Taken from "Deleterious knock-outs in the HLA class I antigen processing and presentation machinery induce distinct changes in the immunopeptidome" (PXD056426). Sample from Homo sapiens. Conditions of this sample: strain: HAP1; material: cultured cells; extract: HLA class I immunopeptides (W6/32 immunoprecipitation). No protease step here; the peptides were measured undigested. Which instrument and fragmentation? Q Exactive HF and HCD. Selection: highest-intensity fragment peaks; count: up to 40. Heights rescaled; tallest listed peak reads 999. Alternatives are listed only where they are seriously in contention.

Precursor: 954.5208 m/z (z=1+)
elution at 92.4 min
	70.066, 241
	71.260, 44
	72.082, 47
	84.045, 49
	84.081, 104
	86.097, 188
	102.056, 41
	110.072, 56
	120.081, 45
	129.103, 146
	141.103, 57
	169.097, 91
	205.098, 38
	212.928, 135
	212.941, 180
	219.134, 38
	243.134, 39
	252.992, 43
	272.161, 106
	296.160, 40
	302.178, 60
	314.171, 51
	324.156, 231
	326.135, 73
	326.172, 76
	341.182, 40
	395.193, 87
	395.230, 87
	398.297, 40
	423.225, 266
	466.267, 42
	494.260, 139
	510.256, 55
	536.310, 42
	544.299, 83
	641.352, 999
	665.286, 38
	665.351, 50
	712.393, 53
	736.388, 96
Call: LEAPPEVSL
Confidence: 98%
Modifications: none; Elemental formula: C43H71N9O15; Calculated monoisotopic mass: 953.5070 Da; Intensity explained: 64%; Bond coverage: 4 of 8; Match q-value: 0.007; Protein's organism: Homo sapiens; Order not shown by the fragments: L1-E2, P5-V7, S8-L9
Peak annotations:
641.352: y6
423.225: internal PPEV
70.066: immonium P
324.156: internal PPE
86.097: immonium L/I
736.388: b7
169.097: internal AP
395.193: internal EAPP
544.299: y5
326.172: internal PEV
141.103: internal AP-CO
510.256: internal PPEVS
712.393: y7
314.171: b3
84.045: immonium E-H2O
72.082: immonium V
102.056: immonium E
243.134: b2
219.134: y2